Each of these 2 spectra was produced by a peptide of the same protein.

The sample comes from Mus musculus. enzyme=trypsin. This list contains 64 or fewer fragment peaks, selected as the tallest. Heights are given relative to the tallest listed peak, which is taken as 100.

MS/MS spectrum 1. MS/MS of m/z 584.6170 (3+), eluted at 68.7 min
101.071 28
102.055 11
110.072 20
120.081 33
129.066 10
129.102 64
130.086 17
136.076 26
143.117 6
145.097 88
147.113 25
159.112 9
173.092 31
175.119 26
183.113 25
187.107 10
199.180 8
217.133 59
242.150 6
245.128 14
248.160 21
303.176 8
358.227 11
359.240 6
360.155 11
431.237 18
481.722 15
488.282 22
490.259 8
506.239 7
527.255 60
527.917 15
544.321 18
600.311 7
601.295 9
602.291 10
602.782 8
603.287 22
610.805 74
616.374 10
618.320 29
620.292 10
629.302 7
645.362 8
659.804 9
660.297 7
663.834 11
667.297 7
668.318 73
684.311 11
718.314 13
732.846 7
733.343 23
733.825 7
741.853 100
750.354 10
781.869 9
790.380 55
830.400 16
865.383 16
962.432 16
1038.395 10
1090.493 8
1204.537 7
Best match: TAPFDSRFPN(+0.98)QNQTK
Est. probability: 99%
Annotation: {"immonium Q": 101.071, "immonium F": 120.081, "y1-H2O": 129.102, "y1-NH3": 130.086, "a2": 145.097, "y1": 147.113, "b2": 173.092, "int(PF-CO)": 217.133, "a3": 242.150, "int(PF)": 245.128, "y2": 248.160, "int(PFD)": 360.155, "y4": 490.259, "int(FDSR)": 506.239, "y13+++": 527.255, "y5-H2O": 600.311, "y5-NH3": 601.295, "y10-NH3++": 602.291, "int(PFDSR)": 603.287, "y10++": 610.805, "y5": 618.320, "y11-NH3++": 659.804, "y11++": 668.318, "y12-H2O++": 732.846, "y6": 733.343, "y12++": 741.853, "int(PFDSRF)": 750.354, "y13-NH3++": 781.869, "y13++": 790.380, "y7": 830.400}

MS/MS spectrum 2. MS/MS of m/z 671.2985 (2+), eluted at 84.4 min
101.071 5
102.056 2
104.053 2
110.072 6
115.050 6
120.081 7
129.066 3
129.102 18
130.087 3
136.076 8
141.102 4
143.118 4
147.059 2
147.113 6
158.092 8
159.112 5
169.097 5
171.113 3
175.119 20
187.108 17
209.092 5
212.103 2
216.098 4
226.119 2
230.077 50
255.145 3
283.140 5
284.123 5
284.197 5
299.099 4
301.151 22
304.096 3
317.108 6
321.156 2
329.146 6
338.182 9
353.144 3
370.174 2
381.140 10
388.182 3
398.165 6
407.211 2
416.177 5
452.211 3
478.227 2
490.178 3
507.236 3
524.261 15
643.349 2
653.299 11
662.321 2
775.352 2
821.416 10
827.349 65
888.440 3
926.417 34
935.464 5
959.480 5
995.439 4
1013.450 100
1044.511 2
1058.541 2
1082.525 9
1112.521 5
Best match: GGDVSVC(+71.04)EWYR
Est. probability: 90%
Annotation: {"immonium E": 102.056, "b2": 115.050, "immonium Y": 136.076, "y1-NH3": 158.092, "int(VS-CO)": 159.112, "int(VS-H2O)": 169.097, "y1": 175.119, "int(VS)": 187.108, "b3": 230.077, "a4": 301.151, "int(C(+71.04)E)": 304.096, "y2-NH3": 321.156, "b4": 329.146, "y2": 338.182, "a5": 388.182, "b5-H2O": 398.165, "b5": 416.177, "int(C(+71.04)EW)": 490.178, "y3": 524.261, "y4": 653.299, "y5": 827.349, "y6": 926.417, "y7-H2O": 995.439, "y7": 1013.450, "y8": 1112.521}

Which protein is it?
Cytochrome c oxidase subunit 6B1 (Cox6b1, P56391).

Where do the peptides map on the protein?
TAPFDSRFPNQNQTK (14-28), GGDVSVCEWYR (48-58).

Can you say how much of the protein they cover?
26/86 residues (30%).